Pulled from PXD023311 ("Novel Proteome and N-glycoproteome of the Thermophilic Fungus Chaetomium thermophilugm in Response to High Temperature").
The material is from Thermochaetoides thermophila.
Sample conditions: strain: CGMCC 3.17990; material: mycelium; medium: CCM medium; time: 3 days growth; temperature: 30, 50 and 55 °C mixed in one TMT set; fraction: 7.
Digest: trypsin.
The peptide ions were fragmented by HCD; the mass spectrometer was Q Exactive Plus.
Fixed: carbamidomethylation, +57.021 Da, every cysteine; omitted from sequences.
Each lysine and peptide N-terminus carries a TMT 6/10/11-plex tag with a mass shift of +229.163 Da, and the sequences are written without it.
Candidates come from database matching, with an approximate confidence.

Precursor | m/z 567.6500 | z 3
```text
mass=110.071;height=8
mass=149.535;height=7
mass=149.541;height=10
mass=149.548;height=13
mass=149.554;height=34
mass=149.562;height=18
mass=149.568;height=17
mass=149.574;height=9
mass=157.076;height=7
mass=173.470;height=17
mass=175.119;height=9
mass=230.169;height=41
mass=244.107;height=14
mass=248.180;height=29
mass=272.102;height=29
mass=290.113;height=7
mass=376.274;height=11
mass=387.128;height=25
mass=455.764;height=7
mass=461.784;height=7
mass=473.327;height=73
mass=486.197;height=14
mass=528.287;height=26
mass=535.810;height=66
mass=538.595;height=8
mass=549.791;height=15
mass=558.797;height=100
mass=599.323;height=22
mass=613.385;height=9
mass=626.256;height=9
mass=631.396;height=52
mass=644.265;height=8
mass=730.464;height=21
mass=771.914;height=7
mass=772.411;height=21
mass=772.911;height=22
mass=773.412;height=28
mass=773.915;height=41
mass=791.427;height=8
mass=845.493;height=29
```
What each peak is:
ion	m/z
y1+ +K	376.274
y5+	791.427
b3++ +YKC	455.764
y5-H2O+	773.412
whole tag	230.169
Candidate: YKCPTCGK, probability 90%
Precursor error: -4.5 ppm; Bonds covered: 2 of 7; Stretches of unproven order: Y1-C3, P4-G7